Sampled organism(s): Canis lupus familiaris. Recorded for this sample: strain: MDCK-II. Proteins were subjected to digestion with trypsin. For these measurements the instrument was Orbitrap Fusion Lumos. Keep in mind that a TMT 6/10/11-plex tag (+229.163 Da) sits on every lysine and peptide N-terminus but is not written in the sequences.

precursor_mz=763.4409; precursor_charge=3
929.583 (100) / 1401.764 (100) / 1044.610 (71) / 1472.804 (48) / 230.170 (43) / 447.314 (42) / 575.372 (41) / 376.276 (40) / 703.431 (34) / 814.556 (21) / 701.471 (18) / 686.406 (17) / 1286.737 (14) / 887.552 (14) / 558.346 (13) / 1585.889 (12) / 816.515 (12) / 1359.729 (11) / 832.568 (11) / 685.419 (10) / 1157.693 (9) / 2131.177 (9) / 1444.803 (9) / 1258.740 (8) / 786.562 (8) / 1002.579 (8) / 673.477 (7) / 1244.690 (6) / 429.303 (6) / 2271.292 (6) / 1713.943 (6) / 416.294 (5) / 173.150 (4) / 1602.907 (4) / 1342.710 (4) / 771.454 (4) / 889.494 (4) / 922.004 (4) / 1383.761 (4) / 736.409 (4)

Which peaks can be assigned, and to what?
376.276 is y1, 447.314 is y2, 575.372 is y3, 703.431 is y4, 816.515 is y5, 887.552 is y6, 1002.579 is y7, 1359.729 is y10, 701.471 is b2, 814.556 is b3, 929.583 is b4, 1044.610 is b5, 1157.693 is b6, 1286.737 is b7, 1401.764 is b8, 1472.804 is b9, 1585.889 is b10, 1713.943 is b11, 429.303 is y2-H2O, 558.346 is y3-NH3, 685.419 is y4-H2O, 686.406 is y4-NH3, 1342.710 is y10-NH3, 1383.761 is b8-H2O, 673.477 is a2, 786.562 is a3, 1258.740 is a7, 1444.803 is a9, 230.170 is cleaved tag

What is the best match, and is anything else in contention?
NKLN[Deamidated]DLEDALQQAK (very strong, 99%)

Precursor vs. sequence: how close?
Calculated m/z: 763.4403; error: +0.7 ppm.

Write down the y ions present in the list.
y1, y2, y3, y4, y5, y6, y7 and y10.